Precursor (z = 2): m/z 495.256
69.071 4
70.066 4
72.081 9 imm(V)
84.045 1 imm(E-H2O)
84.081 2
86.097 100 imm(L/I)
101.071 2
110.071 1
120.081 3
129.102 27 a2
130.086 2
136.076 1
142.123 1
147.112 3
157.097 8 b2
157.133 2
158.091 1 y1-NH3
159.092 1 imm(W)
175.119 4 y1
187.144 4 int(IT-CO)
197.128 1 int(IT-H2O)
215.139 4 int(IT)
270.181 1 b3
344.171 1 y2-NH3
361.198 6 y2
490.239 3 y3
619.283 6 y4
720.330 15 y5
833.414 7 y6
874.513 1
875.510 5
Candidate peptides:
1) GVITEEWR: 99%
Modifications: none
Share of listed intensity explained: 87%
Backbone bonds with an ion: 6 of 7
From protein: Probable zinc protease PqqL (pqqL, P31828)
Location: 162-169
Taxon: Escherichia coli

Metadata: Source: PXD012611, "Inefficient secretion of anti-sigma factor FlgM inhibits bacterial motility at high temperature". Sample: Escherichia coli. Sample details: run type: fraction series; material: cells; pool: peptides of all growth temperatures (37°C and 42°C); extract: high pH reversed-phase peptide fraction. The peptides result from digestion with trypsin. What were the spectra measured on? Q Exactive.